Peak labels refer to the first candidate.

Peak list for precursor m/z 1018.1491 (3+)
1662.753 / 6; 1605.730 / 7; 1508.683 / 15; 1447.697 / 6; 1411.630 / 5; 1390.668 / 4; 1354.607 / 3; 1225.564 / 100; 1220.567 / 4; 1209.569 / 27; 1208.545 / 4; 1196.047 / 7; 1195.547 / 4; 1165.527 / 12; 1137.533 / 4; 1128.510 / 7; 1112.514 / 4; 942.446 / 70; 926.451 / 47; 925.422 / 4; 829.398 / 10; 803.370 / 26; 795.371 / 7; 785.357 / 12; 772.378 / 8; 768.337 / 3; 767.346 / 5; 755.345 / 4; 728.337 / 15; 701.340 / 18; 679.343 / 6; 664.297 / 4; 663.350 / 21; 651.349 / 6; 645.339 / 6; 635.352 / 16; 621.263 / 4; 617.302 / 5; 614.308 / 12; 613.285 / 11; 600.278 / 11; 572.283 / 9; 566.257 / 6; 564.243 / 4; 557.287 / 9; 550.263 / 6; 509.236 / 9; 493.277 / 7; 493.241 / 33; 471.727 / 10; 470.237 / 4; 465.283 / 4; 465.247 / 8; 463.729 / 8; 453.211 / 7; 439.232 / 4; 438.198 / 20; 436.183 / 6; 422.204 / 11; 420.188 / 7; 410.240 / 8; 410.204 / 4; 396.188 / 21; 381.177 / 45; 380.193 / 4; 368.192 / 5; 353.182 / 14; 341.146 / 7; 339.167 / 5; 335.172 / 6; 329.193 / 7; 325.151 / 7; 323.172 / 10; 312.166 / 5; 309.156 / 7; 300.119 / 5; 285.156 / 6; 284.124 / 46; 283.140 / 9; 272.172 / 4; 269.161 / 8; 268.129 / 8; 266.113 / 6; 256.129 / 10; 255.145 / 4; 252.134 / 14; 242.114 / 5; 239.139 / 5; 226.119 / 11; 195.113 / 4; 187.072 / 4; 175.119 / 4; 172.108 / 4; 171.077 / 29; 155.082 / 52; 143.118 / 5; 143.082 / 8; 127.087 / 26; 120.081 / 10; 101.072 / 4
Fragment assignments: 175.119 y1, 272.172 y2, 329.193 y3, 557.287 y5, 614.308 y6, 701.340 y7, 772.378 y8, 829.398 y9, 942.446 y10, 471.727 y10++, 1128.510 y12, 1225.564 y13, 613.285 y13++, 1354.607 y14, 1411.630 y15, 1508.683 y16, 1605.730 y17, 803.370 y17++, 1662.753 y18, 1195.547 y25++, 663.350 b8, 1390.668 b15, 1447.697 b16, 255.145 y2-NH3, 312.166 y3-NH3, 755.345 y8-NH3, 925.422 y10-NH3, 1208.545 y13-NH3, 323.172 b4-H2O, 645.339 b8-H2O, 143.118 a2, 635.352 a8, 226.119 internal-PGA, 242.114 internal-GAP(ox), 252.134 internal-GPP, 266.113 internal-PGE-H2O, 268.129 internal-P(ox)GP, 283.140 internal-GPQ, 284.124 internal-PGE, 300.119 internal-GEP(ox), 309.156 internal-GPPG, 339.167 internal-PGAP(ox), 341.146 internal-GEPG, 380.193 internal-QGPP, 381.177 internal-PPGE, 396.188 internal-P(ox)GPQ, 422.204 internal-P(ox)GPPG, 438.198 internal-PGEPG, 453.211 internal-P(ox)GPQG, 493.241 internal-P(ox)GPPGA, 600.278 internal-P(ox)GPQGF, 101.072 imm. Q, 120.081 imm. F, 1196.047 y25++ isotope
Best match: GLP(ox)GPPGAP(ox)GPQGFQGPPGEPGEP(ox)GASGPMGPR (0.55); else GLPGPP(ox)GAP(ox)GPQGFQGPPGEPGEP(ox)GASGPMGPR (0.05); else other (0.40)
Localization is not certain.
Observed mass: 3051.425 Da

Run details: Origin (species): Homo sapiens. Experimental condition: material: Achilles tendon; extract: fascicle (laser capture). The peptides come from proteins digested with trypsin. Acquisition instrument: Q Exactive.